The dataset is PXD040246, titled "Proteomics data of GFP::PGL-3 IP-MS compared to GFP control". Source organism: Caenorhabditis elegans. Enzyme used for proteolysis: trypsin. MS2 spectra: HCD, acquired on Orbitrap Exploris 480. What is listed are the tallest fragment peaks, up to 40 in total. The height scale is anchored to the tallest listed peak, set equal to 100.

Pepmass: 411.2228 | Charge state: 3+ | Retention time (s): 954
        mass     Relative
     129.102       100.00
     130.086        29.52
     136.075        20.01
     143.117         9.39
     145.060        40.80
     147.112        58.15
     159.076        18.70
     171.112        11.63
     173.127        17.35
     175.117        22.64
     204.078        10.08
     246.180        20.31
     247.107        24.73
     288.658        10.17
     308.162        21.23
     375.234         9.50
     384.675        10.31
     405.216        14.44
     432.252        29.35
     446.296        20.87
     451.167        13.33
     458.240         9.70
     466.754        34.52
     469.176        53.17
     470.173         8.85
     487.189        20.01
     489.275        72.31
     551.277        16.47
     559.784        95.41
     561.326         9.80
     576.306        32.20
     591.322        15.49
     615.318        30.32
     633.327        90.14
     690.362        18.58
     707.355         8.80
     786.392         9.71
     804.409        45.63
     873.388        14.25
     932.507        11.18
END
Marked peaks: y1-H2O 129.102; y10²⁺ 559.784; y1 147.112; y7 804.409; y8²⁺ 466.754; y1-NH3 130.086; y4 446.296; y2 246.180; y6 690.362; y10-NH3²⁺ 551.277; p-H2O³⁺ 405.216; b8 873.388; b2 171.112; y8 932.507; b7-H2O²⁺ 384.675; y5 561.326; y7-H2O 786.392; y8-NH3²⁺ 458.240; a2 143.117
Assignment: IGEKNEDSLVK
Confidence: 99%
Modified residues: none | Molecular formula: C52H90N14O20 | Mass error: +0.8 ppm | Share of listed intensity explained: 49% | Bond coverage: 10 of 10 | Protein match: 26S proteasome non-ATPase regulatory subunit 1 (rpn-2, Q18115) | Taxon: Caenorhabditis elegans | Neutral mass: 1230.647 Da | Order taken from the database: none